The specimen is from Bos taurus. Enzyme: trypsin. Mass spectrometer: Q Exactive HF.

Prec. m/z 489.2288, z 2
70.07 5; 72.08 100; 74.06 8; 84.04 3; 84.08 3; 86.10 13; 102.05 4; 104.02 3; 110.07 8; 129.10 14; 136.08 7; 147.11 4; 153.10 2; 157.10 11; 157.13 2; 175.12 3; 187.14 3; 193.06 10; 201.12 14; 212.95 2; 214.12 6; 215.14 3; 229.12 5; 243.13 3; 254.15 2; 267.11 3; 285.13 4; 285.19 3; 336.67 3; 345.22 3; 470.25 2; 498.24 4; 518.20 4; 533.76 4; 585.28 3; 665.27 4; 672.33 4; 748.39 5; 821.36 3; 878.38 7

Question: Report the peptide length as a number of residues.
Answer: 9 residues.

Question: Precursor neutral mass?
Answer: (m/z − 1.00728) × 2 = 976.443 Da.

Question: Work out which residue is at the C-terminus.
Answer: Residue: cysteine (C).

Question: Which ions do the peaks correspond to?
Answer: 193.06 -> y1 +C[Propionamide], 518.20 -> y4 +HST, 665.27 -> y5 +F, 821.36 -> y7 +GV, 878.38 -> y8 +G, 157.10 -> b2 +VG, 214.12 -> b3 +G, 129.10 -> a2, 285.13 -> internal-FH, 72.08 -> immonium V, 74.06 -> immonium T, 110.07 -> immonium H

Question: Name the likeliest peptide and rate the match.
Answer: VGGVFHSTC[Propionamide] (confidence 99%)